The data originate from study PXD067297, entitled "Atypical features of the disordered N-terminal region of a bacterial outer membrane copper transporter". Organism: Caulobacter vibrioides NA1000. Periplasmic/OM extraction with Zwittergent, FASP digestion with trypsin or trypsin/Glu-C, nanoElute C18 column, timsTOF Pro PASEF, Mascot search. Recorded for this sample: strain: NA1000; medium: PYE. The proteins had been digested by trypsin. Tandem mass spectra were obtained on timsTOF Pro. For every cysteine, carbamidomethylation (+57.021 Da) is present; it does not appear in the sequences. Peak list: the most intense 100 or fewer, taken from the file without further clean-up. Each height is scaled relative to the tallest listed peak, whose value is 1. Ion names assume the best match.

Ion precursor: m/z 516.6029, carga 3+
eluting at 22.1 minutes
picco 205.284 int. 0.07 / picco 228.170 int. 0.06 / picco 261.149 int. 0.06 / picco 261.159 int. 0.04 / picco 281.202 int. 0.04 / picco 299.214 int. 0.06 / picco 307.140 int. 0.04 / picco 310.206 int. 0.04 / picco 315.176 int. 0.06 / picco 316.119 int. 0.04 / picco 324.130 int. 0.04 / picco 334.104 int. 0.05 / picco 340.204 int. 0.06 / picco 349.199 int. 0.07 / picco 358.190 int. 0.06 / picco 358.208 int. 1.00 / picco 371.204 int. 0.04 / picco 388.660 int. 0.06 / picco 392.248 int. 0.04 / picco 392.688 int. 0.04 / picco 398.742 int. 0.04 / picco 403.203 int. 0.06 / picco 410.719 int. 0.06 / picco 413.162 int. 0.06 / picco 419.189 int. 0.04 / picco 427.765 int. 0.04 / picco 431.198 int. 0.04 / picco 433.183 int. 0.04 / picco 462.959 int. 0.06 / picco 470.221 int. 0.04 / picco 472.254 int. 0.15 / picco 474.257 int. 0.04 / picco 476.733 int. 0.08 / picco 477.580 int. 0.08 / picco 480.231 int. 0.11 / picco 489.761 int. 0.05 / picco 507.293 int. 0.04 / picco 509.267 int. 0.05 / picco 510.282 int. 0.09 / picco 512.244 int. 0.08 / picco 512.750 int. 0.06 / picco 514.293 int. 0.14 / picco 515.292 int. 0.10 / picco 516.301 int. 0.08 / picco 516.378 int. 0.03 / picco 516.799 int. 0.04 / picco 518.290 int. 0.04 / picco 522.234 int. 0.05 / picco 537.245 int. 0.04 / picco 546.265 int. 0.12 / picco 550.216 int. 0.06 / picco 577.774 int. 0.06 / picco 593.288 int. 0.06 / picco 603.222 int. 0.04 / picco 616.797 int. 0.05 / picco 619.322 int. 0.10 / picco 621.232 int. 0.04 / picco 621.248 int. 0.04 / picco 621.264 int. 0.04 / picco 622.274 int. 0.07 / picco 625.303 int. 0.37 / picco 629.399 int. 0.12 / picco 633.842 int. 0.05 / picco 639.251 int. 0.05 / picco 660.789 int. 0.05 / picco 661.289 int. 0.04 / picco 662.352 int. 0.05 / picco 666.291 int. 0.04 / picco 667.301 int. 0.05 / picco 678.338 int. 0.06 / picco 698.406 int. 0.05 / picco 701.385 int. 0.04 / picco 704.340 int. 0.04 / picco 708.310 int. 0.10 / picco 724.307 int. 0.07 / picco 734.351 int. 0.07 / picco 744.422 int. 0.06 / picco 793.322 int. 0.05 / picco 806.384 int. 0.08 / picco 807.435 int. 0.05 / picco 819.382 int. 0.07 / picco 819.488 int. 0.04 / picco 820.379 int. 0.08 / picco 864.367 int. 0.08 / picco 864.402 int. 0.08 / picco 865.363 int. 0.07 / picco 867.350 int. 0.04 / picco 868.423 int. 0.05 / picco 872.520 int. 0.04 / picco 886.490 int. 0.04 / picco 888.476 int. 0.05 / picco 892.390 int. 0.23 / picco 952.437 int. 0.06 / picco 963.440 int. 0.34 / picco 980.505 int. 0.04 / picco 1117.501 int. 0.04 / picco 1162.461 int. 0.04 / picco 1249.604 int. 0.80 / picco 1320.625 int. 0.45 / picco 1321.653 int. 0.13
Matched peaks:
| m/z | ion |
|---|---|
| 228.170 | b2 |
| 261.159 | y3 |
| 281.202 | b3-H2O |
| 324.130 | int ADH |
| 358.208 | y4 |
| 413.162 | int PEAD |
| 476.733 | y9++ |
| 480.231 | int HWGV |
| 507.293 | b5-H2O |
| 512.244 | y10++ |
| 512.750 | y10++ isotope |
| 514.293 | y6 |
| 515.292 | y6 isotope |
| 546.265 | b10++ |
| 616.797 | y12-NH3++ |
| 625.303 | y12++ |
| 1249.604 | y12 |
| 1320.625 | y13 |
Candidates:
  VKAPEADHWGVPGGK (secure, 99%)
Modifications: none
Calculated monoisotopic mass: 1546.7892 Da
Precursor mass error: -1.5 ppm
Explained intensity: 42%
Bonds covered: 8 of 14
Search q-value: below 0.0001
Species: Caulobacter vibrioides